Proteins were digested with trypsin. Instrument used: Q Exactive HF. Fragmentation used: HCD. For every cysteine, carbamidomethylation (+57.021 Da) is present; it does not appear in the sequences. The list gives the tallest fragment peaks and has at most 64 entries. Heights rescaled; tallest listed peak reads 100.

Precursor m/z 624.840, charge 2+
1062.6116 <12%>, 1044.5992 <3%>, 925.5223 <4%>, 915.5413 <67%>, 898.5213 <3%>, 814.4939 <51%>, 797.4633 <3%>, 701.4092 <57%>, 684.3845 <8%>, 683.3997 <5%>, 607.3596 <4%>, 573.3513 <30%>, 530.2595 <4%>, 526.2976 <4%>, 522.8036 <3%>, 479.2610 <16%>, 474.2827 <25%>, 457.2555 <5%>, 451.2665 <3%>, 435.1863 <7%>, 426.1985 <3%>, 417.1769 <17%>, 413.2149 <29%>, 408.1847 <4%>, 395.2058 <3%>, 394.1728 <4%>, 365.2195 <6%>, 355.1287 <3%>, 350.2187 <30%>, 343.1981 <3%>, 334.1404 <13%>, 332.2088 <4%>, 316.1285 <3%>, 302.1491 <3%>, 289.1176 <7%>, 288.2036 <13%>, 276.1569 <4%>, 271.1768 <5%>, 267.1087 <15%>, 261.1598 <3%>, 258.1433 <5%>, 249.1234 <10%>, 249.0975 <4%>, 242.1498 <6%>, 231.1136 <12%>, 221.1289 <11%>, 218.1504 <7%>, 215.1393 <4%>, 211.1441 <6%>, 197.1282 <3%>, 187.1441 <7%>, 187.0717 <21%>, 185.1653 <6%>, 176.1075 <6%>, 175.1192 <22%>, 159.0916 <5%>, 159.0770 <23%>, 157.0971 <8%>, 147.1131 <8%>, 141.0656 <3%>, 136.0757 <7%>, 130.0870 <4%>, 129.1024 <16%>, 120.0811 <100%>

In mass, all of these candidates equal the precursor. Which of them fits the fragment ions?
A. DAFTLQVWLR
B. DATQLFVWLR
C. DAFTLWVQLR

DAFTLQVWLR, choice A.

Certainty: 0.99
Assignments: 120.0811: imm F | 159.0770: a2+ | 159.0916: imm W | 175.1192: y1+ | 187.0717: b2+ | 187.1441: int(TL-CO) | 197.1282: int(TL-H2O) | 215.1393: int(TL) | 221.1289: int(FT-CO) | 231.1136: int(FT-H2O) | 242.1498: int(LQ) | 249.1234: int(FT) | 271.1768: y2-NH3+ | 288.2036: y2+ | 316.1285: b3-H2O+ | 334.1404: b3+ | 343.1981: int(TLQ) | 417.1769: b4-H2O+ | 435.1863: b4+ | 457.2555: y3-NH3+ | 474.2827: y3+ | 522.8036: y8-H2O++ | 530.2595: b5-H2O+ | 573.3513: y4+ | 684.3845: y5-NH3+ | 701.4092: y5+ | 797.4633: y6-NH3+ | 814.4939: y6+ | 898.5213: y7-NH3+ | 915.5413: y7+ | 1044.5992: y8-H2O+ | 1062.6116: y8+